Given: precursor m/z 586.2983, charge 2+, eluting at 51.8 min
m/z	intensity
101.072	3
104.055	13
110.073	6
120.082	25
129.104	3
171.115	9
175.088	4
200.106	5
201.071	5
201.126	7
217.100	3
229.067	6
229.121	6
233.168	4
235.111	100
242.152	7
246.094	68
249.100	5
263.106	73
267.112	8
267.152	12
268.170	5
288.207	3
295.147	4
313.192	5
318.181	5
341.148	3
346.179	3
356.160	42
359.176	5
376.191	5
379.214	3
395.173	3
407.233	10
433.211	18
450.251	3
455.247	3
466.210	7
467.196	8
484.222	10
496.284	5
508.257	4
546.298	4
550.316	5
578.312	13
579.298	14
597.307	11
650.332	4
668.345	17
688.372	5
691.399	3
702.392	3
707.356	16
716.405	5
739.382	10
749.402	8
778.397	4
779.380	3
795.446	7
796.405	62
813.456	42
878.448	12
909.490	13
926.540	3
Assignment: DFIGAALQHEA (prob. 0.99)
Modified residues: none
Calculated monoisotopic mass: 1170.5669 Da
Explained intensity: 62%
Bond coverage: 7 of 10
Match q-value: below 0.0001
From protein: CTP synthase (pyrG, A0A9Q3SX49)
Measured neutral mass: 1170.582 Da
Order not shown by the fragments: D1-F2, H9-A11
What each peak is: a2 (235.111) | b2 (263.106) | y8 (796.405) | y3 (356.160) | Imm-F (120.082) | b4 (433.211) | y6 (668.345) | y5-H2O (579.298) | y9 (909.490) | y5 (597.307) | y4 (484.222) | y7 (739.382) | int. IG (171.115) | int. HE (267.112) | y4-NH3 (467.196) | y4-H2O (466.210) | int. LQ (242.152) | Imm-H (110.073) | int. ALQ (313.192) | b3 (376.191) | b7 (688.372) | int. HE-H2O (249.100) | int. GAA (200.106) | y6-H2O (650.332) | int. LQHE (508.257) | y8-H2O (778.397) | y9 2+ (455.247) | int. ALQH (450.251) | y8-NH3 (779.380) | int. QHE (395.173) | Imm-Q (101.072) | int. LQH (379.214)

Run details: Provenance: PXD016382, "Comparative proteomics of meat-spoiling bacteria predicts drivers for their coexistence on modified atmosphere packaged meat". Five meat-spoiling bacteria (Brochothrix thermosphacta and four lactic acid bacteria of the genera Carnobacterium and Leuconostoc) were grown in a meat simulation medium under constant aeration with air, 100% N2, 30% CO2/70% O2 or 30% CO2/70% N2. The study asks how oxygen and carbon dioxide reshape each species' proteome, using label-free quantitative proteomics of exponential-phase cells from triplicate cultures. The sample: material: bacterial cells; medium: meat simulation medium; time: exponential growth phase. Cleavage enzyme: trypsin. The mass spectrometer used was Q Exactive HF-X, with HCD as the fragmentation method.